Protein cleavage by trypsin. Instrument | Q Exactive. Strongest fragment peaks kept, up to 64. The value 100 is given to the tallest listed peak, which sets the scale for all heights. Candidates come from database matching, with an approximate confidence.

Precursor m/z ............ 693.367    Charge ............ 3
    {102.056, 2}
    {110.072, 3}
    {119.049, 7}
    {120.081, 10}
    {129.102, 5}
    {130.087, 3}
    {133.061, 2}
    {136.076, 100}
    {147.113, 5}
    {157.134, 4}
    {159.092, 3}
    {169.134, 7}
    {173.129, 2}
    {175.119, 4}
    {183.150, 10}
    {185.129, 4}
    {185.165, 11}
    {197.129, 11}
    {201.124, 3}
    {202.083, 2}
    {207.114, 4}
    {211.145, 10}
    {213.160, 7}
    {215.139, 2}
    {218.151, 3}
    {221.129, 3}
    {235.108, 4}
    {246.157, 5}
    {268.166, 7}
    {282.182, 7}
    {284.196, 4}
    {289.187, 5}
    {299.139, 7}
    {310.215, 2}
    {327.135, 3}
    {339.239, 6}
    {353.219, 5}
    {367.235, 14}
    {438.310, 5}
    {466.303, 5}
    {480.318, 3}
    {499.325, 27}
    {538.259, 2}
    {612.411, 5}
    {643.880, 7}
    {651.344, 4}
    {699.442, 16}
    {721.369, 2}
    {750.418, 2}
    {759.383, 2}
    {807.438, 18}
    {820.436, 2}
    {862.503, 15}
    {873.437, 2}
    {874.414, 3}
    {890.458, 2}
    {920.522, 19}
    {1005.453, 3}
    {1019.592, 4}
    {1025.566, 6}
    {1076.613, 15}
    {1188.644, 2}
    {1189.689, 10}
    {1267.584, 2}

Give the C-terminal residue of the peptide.
Lysine, i.e. K.

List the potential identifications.
LVALNSEYYYYSLPLAAK, firm

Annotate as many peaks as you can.
immonium Y 136.076
y5 499.325
y7 699.442
y8 862.503
a2 185.165
internal LP-CO 183.150
internal LP 211.145
internal PLA 282.182
b2 213.160
internal YY-CO 299.139
y9 1025.566
y3 289.187
y6 612.411
y1-H2O 129.102
internal PLAA 353.219
y1 147.113
b3 284.196
internal AL-CO 157.134
internal AL 185.129
internal YY 327.135
y2-NH3 201.124
y1-NH3 130.087
y2 218.151
y10 1188.644
immonium E 102.056
b8 890.458
internal NS 202.083
b8-NH3 873.437

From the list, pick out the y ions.
y1, y2, y3, y5, y6, y7, y8, y9 and y10.